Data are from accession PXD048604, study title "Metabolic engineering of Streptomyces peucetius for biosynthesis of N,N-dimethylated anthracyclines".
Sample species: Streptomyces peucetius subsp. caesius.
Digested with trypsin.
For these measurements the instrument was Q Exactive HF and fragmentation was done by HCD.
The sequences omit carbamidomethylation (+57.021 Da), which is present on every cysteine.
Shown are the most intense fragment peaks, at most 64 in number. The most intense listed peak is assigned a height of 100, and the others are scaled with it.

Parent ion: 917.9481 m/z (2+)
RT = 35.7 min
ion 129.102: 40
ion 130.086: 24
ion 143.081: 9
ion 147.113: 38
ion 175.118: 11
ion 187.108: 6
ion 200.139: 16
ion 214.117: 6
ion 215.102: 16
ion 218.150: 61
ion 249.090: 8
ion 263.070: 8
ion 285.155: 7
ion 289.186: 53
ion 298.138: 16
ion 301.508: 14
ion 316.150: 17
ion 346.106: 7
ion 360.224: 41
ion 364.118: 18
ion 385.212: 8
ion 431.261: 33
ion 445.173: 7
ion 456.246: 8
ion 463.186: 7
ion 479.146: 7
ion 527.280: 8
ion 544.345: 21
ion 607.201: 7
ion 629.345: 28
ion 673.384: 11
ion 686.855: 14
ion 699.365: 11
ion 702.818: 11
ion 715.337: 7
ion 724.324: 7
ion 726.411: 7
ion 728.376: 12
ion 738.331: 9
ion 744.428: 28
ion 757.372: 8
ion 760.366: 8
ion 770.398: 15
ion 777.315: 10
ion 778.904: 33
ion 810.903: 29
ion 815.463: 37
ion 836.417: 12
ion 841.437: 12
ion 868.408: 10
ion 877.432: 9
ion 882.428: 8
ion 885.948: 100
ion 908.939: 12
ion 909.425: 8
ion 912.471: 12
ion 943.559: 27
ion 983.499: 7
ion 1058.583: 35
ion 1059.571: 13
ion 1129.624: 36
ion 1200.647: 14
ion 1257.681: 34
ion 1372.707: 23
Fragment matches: 129.102 [y(1)-H2O] | 130.086 [y(1)-NH3] | 143.081 [int AA] | 147.113 [y(1)] | 187.108 [a(2)] | 200.139 [y(2)-H2O] | 214.117 [int AAA] | 215.102 [b(2)] | 218.150 [y(2)] | 249.090 [int TM(ox)] | 263.070 [int M(ox)D] | 285.155 [int AAAA] | 289.186 [y(3)] | 298.138 [b(3)-H2O] | 316.150 [b(3)] | 346.106 [int DTM(ox)-H2O] | 360.224 [y(4)] | 364.118 [int DTM(ox)] | 431.261 [y(5)] | 445.173 [b(4)-H2O] | 463.186 [b(4)] | 479.146 [int DTM(ox)D] | 544.345 [y(6)] | 629.345 [y(14) 2+] | 673.384 [y(7)] | 686.855 [y(15) 2+] | 702.818 [b(14) 2+] | 726.411 [y(8)-H2O] | 728.376 [y(16)-CH4SO 2+] | 738.331 [b(15) 2+] | 744.428 [y(8)] | 760.366 [y(16) 2+] | 777.315 [b(8)] | 778.904 [y(17)-CH4SO 2+] | 810.903 [y(17) 2+] | 815.463 [y(9)] | 836.417 [y(18)-CH4SO 2+] | 868.408 [y(18) 2+] | 885.948 [parent-CH4SO 2+] | 908.939 [parent-H2O 2+] | 909.425 [parent-NH3 2+] | 943.559 [y(10)] | 1058.583 [y(11)] | 1129.624 [y(12)] | 1200.647 [y(13)] | 1257.681 [y(14)] | 1372.707 [y(15)]
Best candidate: VDTM(ox)DGAADKAAELAAAAK
P(correct): 0.99
Alternative assignments: none found
Modified residues: oxidation on M4; Chemical formula: C75H127N21O30S; Monoisotopic mass: 1833.8778 Da; Mass error: +2.1 ppm; Matched intensity: 86%; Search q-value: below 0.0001; Organism: Streptomyces peucetius; Neutral mass: 1833.882 Da; Order taken from the database: none